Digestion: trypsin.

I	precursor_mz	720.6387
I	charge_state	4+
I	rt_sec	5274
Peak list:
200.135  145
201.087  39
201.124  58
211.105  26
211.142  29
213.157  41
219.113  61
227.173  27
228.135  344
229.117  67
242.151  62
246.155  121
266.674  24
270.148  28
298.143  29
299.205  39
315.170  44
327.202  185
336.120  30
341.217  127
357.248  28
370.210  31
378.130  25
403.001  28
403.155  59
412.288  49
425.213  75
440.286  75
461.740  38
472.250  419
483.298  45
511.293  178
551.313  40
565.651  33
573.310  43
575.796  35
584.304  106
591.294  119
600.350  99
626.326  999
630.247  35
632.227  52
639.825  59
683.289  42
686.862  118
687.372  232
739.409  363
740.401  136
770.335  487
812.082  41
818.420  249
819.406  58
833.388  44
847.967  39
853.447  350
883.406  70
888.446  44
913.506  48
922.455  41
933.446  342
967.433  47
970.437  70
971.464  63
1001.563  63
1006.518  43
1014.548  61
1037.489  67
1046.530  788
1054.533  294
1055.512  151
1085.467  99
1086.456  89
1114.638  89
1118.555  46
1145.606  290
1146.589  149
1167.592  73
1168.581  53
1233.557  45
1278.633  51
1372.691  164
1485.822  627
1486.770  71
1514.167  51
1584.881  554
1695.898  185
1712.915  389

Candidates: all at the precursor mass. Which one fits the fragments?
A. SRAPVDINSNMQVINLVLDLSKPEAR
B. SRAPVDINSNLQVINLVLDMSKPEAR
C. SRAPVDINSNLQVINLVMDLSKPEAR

SRAPVDINSNLQVINLVLDMSKPEAR, candidate B. Per candidate, the matched b and y ions number 11 for A, 22 for B and 20 for C.

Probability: 99%
Fragment assignments: b6 at 626.326, y9 at 1046.530, y13 at 1485.822, y14 at 1584.881, y4 at 472.250, y15 at 1712.915, b7 at 739.409, b8 at 853.447, internal IN at 228.135, y8 at 933.446, b10 at 1054.533, y10 at 1145.606, y7 at 818.420, y6 at 687.372, y15-NH3 at 1695.898, internal VIN at 327.202, b5 at 511.293, internal LQV at 341.217, y2 at 246.155, y12++ at 686.862, b11++ at 584.304, y5 at 600.350, internal VINL at 440.286, b11 at 1167.592, b10-NH3 at 1037.489, internal DI at 229.117, internal LQ at 242.151, b12-NH3++ at 639.825, internal DI-CO at 201.124, b12-NH3 at 1278.633, y16++ at 913.506, y10++ at 573.310, internal EA at 201.087, y15-H2O++ at 847.967, b9-H2O++ at 461.740, b11-NH3++ at 575.796, b7++ at 370.210